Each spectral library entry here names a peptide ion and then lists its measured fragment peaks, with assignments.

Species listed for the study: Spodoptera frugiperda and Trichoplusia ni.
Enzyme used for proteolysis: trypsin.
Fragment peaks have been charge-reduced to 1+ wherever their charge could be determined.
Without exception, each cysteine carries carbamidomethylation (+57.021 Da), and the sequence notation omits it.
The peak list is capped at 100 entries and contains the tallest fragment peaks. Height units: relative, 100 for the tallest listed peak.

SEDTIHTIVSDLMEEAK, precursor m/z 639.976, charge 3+
110.065 3
110.072 62 immonium H
120.081 75
126.055 34
129.102 32 y1-H2O
130.086 22 y1-NH3
136.061 3
136.076 31
138.055 4
143.118 9
144.066 10
145.097 3
146.059 3
147.113 39 y1
153.066 4
154.050 26
155.082 3
166.086 4
169.096 4 VS-H2O internal
171.077 32
171.113 5
173.093 3
173.129 3
174.054 3
175.072 4
175.119 23
183.056 5
183.113 4
187.108 5 VS internal
187.144 11 TI-CO internal
189.069 3
189.087 100 a2
197.129 4 TI-H2O internal
199.071 5 b2-H2O
199.181 3
200.140 9 y2-H2O
201.123 13 y2-NH3
204.087 10
211.144 3
215.140 10 TI internal
217.082 58 b2
217.135 14
218.151 28 y2
226.949 3
228.134 3
229.119 5 DL internal
233.096 3 ME-CO internal
233.165 12
239.114 12 HT internal
244.165 5
245.076 4 ED internal
245.129 8
246.182 3
251.150 8 IH internal
261.091 8 ME internal
261.159 9
278.153 4
284.125 4
316.151 8 SDL internal
329.182 14 y3-H2O
332.109 4 b3
334.184 3
346.178 3
347.194 7 y3
352.198 4 TIH internal
360.121 3
374.133 8
390.132 4 MEE internal
392.677 4 b7(2+)
433.156 3 b4
467.228 8 DTIH internal
476.237 24 y4
524.251 3
550.262 8
568.268 18
607.275 30 y5
621.409 3
635.345 3
663.340 6
686.844 3 y12(2+)
687.352 4 y12(2+) 13C
720.363 21 y6
766.337 5 b7-H2O
780.424 3
784.345 16 b7
835.387 11 y7
851.425 6 y15(2+)
852.441 3
869.438 11 a8
879.421 8 b8-H2O
897.441 8 b8
898.428 3
922.414 35 y8
924.440 3
982.483 3
1021.486 18 y9
1023.477 4
1134.570 6 y10
1235.621 9 y11
1354.657 15 y12-H2O
Match probability: 0.99

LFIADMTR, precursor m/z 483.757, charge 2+
110.072 22
112.087 3 immonium R-NH3
115.087 5
116.071 2
120.081 100 immonium F
129.066 2
129.102 26
130.086 12
131.118 2
136.076 16
141.066 6
141.102 2
143.118 4
146.060 2
147.113 16
155.082 2
155.118 2
156.077 2
157.133 7 IA-CO internal
158.092 6 y1-NH3
159.077 3 AD-CO internal
159.092 2
169.097 2
169.134 6
171.113 2
173.129 9
174.055 2
175.119 29 y1
183.056 10
183.113 2
183.149 4
185.129 4 IA internal
185.165 5
186.123 2
187.072 4 AD internal
187.108 2
187.144 9
193.097 2
196.144 2
197.129 5
199.107 2
199.181 15
201.123 4
204.134 6
205.099 1 MT-CO internal
211.144 3
213.159 2
215.139 4
216.133 2
217.137 3
219.150 2
224.139 2
226.118 4
227.103 2
227.175 10
228.134 2
233.098 2 MT internal
233.165 75 a2
234.145 2
242.150 2
243.132 2
244.093 1
244.166 5
245.129 2
247.075 1 DM internal
249.160 2
259.140 9 y2-NH3
261.160 32 b2
276.167 3 y2
284.128 5
288.203 3
300.155 7 IAD internal
312.180 3
315.167 2
333.176 2
334.179 2
357.213 3
361.151 2
387.271 2
390.180 2 y3-NH3
397.209 2
407.207 39 y3
446.261 2
447.230 2
468.241 2
500.355 3
505.206 2 y4-NH3
516.273 3
522.234 15 y4
543.243 5
559.342 2
560.315 2
593.271 52 y5
612.336 1
637.412 3
706.355 71 y6
723.384 3
742.348 2
757.443 2
853.422 17 y7
Match probability: 0.99

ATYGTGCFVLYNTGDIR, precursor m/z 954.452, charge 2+
110.072 13
120.081 15 immonium F
129.066 4
129.103 23
130.087 6
131.081 4 GT-CO internal
133.043 7 immonium C(cam)
136.076 62 immonium Y
145.097 5 a2
147.113 10
155.082 5 b2-H2O
156.077 5
158.092 6 y1-NH3
159.076 9 GT internal
169.098 4
173.093 6 b2
175.119 48 y1
183.056 4
183.113 4
183.149 8
185.093 4
187.072 6
198.088 4 NT-H2O internal
199.180 22
200.140 3
201.124 7 DI-CO internal
211.144 7
212.103 5
213.086 8
216.098 7 NT internal
217.098 4
218.060 4 GC internal
221.092 8 YG internal
226.118 7
227.176 13
228.135 6
229.119 5 DI internal
230.113 6
234.124 8
235.120 4
237.121 6
238.121 4
242.150 4
244.093 6
244.166 5
245.077 4
253.130 8
271.175 6 y2-NH3
277.119 6
278.114 7 YN internal
288.203 100 y2
304.129 8 TYG-H2O internal
314.114 13
318.145 8 b3-H2O
322.139 7 TYG internal
325.188 5
331.140 27
342.128 11
365.129 6 GCF internal
372.193 4
375.168 4 b4-H2O
390.200 16
437.215 4
441.200 4
460.181 4
460.254 4 y4
503.290 5
561.302 7 y5
573.267 4
656.302 5
658.319 5 y6-NH3
675.345 19 y6
744.339 5
761.359 5
821.386 5 y7-NH3
825.357 6
838.405 38 y7
917.446 26
934.466 4 y8-NH3
935.518 8
951.491 49 y8
965.473 34
981.446 20
1029.466 17
1030.505 17
1031.521 6
1050.561 30 y9
1064.538 4
1094.530 10
1134.587 12
1158.596 12
1197.629 27 y10
1222.600 6
1273.607 6
1274.629 4
1357.662 14 y11
1414.684 28 y12
1459.692 8
1515.730 7 y13
1572.758 7 y14
Match probability: 0.99

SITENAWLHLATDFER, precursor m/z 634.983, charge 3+
110.072 23 immonium H
115.086 1
116.070 4
120.081 34 immonium F
128.107 7
129.102 14
130.065 2
130.086 11
136.075 12
141.066 2
143.118 1
147.113 11
157.097 4
157.133 6 LA-CO internal
158.092 6 y1-NH3
159.077 2
159.091 9 immonium W
165.102 2
169.133 3
171.112 2
173.128 100 a2
175.119 30 y1
182.129 10
183.055 6
183.113 4 b2-H2O
183.149 4
185.092 5
185.128 2 LA internal
185.165 7
186.088 4 NA internal
197.128 4 IT-H2O internal
199.108 2
199.181 2
200.102 1
200.138 1
201.105 2
201.123 42 b2
203.103 7 TE-CO internal
210.123 5
213.086 2 TE-H2O internal
213.160 2
215.138 4 IT internal
217.080 2 TD internal
217.134 2
223.156 4 LH-CO internal
226.083 2 EN-H2O internal
227.175 2
228.133 2
229.117 15
231.096 8 TE internal
232.140 2
242.150 2
243.134 2
244.093 2 EN internal
249.124 2 FE-CO internal
251.150 4 LH internal
260.197 3
277.118 2 FE internal
288.204 2
298.140 4
304.162 4 y2
315.132 2 ENA internal
316.150 4
325.152 5 y5-H2O(2+)
345.141 4 TEN internal
347.228 2
372.166 6 NAW internal
398.169 1
409.209 2
416.178 6 TENA internal
418.202 2
438.234 4
451.230 12 y3
508.273 2
523.701 9
530.278 7
584.249 2
601.289 7
667.304 5 y5
687.854 5
717.388 9
728.367 2
738.338 21 y6
774.415 2
793.925 2
830.476 3
851.419 27 y7
875.462 2
962.496 2
988.483 44 y8
1058.583 2
1059.561 6
1101.565 15 y9
1245.647 3
1267.686 8
1287.644 3 y10
1375.689 6
1473.765 19
1673.879 48
1802.931 7
Match probability: 0.99

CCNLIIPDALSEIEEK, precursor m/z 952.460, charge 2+
120.081 5
129.102 4 y1-H2O
130.086 2 y1-NH3
133.043 14 a1
139.050 5
147.113 5 y1
173.129 3
175.119 3
178.064 25
190.053 9
200.139 3 NL-CO internal
204.081 2
213.033 4
213.087 4 PD internal
217.082 2 SE internal
222.124 2
227.176 2 LI internal
228.134 6 NL internal
230.059 8
243.134 3 EI internal
258.145 5 y2-H2O
274.122 4
275.082 8 CN internal
276.155 7 y2
284.124 17 PDA internal
293.074 6 a2
304.041 5
321.068 57 b2
325.151 6
327.076 4
330.168 4 LSE internal
333.155 6
341.219 8 NLI internal
344.102 13
369.214 7
387.186 7 y3-H2O
388.164 15 CNL internal
394.148 3
397.209 18 IPDA internal
405.197 7 y3
407.117 3 a3
417.101 3 b3-H2O
418.085 7 b3-NH3
435.111 83 b3
456.229 5
457.183 4
459.207 3 SEIE internal
466.229 3
482.189 8
484.236 7 PDALS internal
501.253 6 y4-NH3
503.174 10
510.293 4
518.282 19 y4
520.200 26 a4
525.248 3
530.183 5 b4-H2O
531.169 13 b4-NH3
548.195 82 b4
553.243 5
570.264 2
577.266 3
585.286 2
588.254 3
595.273 13
597.312 2
613.280 20 PDALSE internal
616.257 20
629.316 3 y5-H2O
633.285 12 a5
643.269 2 b5-H2O
644.252 9 b5-NH3
647.326 7 y5
661.279 17 b5
698.374 6
708.356 8
726.368 21
729.343 4
734.357 21 y6
742.321 2
757.340 3 b6-NH3
774.360 3 b6
837.404 3
839.451 7
847.438 7 y7
855.409 10
915.441 4
918.475 17 y8
968.496 2
984.451 7
1028.531 5
1033.504 5 y9
1074.584 3
1097.535 4
1112.547 8 y10-H2O
1130.557 100 y10
1141.601 4
1243.641 41 y11
1356.724 18 y12
1469.815 3 y13
Match probability: 0.99